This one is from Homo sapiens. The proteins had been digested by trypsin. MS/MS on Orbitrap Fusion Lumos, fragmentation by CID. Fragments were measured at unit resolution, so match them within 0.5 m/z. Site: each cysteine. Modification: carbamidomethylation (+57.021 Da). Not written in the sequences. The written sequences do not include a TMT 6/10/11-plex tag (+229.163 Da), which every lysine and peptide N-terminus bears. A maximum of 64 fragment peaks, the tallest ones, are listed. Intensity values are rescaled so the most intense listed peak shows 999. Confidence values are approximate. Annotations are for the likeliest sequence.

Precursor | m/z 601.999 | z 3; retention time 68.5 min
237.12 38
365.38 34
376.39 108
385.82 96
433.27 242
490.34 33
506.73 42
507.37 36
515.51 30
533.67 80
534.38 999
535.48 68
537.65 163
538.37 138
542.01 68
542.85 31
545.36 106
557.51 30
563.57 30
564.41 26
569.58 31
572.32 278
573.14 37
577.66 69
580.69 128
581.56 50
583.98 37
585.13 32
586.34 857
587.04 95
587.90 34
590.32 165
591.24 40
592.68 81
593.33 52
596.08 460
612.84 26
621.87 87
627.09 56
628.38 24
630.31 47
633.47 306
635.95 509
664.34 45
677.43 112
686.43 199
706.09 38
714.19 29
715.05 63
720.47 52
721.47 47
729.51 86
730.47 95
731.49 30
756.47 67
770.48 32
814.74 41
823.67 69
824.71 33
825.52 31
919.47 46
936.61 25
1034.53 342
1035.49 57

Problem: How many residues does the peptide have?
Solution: Number of residues: 12.

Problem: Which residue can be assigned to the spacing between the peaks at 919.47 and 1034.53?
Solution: The distance between the peaks is 115.06, which fits the residue mass of aspartate (D), 115.03.

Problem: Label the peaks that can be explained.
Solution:
376.39 → y1
433.27 → y2
534.38 → y3
633.47 → y4
770.48 → y5
385.82 → y5++
545.36 → b3
756.47 → b5
919.47 → b6
1034.53 → b7
586.34 → b8++
635.95 → b9++
686.43 → b10++
715.05 → b11++
677.43 → b10-H2O++
596.08 → p-H2O+++
535.48 → y3 M+1
1035.49 → b7 M+1

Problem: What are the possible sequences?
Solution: AMLPNYDHVTGK (confident, 99%)

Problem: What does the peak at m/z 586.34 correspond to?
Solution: Assignment for m/z 586.34: b8++, i.e. the first 8 residues (AMLPNYDH), charge 2+.

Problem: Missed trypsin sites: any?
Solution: No missed sites.

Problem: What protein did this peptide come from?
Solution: CAP-Gly domain-containing linker protein 4 (CLIP4, Q8N3C7), residues 264 to 275.

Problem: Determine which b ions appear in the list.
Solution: b3, b5, b6, b7, b8, b9, b10 and b11.